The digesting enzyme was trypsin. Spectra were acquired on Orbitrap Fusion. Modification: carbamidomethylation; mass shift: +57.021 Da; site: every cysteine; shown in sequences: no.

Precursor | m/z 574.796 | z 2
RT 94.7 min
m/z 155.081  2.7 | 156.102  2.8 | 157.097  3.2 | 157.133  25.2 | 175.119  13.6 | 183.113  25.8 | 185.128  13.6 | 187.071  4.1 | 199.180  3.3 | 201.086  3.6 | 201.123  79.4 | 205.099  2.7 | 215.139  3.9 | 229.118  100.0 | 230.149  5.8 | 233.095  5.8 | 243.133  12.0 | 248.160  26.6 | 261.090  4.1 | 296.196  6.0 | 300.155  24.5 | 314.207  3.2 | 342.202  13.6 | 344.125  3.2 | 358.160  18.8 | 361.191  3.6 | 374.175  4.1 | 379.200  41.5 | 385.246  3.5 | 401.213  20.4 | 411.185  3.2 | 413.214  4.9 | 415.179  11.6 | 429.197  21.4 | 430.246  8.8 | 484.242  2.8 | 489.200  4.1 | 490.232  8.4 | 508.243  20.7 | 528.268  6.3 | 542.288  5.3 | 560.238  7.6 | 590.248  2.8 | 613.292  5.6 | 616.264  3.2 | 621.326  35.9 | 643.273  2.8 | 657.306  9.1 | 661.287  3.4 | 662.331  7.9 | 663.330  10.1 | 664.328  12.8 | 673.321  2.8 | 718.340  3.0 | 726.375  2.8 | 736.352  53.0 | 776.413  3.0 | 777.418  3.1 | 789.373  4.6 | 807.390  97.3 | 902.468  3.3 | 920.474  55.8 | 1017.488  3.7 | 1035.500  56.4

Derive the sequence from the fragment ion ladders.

From precursor m/z 574.796 and charge 2+, the neutral mass comes to 1147.577 Da.

y series, reading in from the C-terminus, initial value water plus a proton (19.018):
y2 248.160: +229.142 = a gap, perhaps K + T
y3 379.200: +131.040 = M
y4 508.243: +129.043 = E
y5 621.326: +113.083 = L/I
y6 736.352: +115.026 = D
y7 807.390: +71.038 = A
y8 920.474: +113.084 = L/I
y9 1035.500: +115.026 = D
Subtracting the last y ion from MH+: 113.08 = L/I

Reading the b ions from the N-terminus, with a proton (1.007) as the start:
b2 229.118: +228.111 = a gap, perhaps D + L/I, or E + V, or M + P
b3 342.202: +113.084 = L/I
b? 528.268: +186.066 = a gap, perhaps W, or A + D, or E + G

Combined: LDLADLEM[229.142]. These steps give only the mass of each gap. Leu and Ile weigh the same, so both are written L.

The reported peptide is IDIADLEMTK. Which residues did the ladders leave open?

TK accounts for the 229.142 gap (calc. 229.143).
Total: 1147.579 Da calculated, 1147.577 Da from the precursor.

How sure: near certain
Peak labels: y2 (248.160) | y3 (379.200) | y4 (508.243) | y5 (621.326) | y6 (736.352) | y7 (807.390) | y8 (920.474) | y9 (1035.500) | b2 (229.118) | b3 (342.202) | b5 (528.268) | y2-18 (230.149) | y3-18 (361.191) | y4-18 (490.232) | y6-18 (718.340) | y7-18 (789.373) | y8-18 (902.468) | y9-18 (1017.488) | a2 (201.123) | a3 (314.207) | AD internal (187.071) | MT-28 internal (205.099) | LE-28 internal (215.139) | MT internal (233.095) | LE internal (243.133) | EM internal (261.090) | DIA internal (300.155) | DLE internal (358.160) | LEM internal (374.175) | DIAD internal (415.179) | ADLE internal (429.197) | DLEM internal (489.200)
Another precursor seems to contribute: AIEVMESVHLPDPER/3 at m/z 574.62, with y1 (175.119) | b2 (185.128) | y3 (401.213) | y5 (613.292) | b6 (673.321) | y6 (726.375)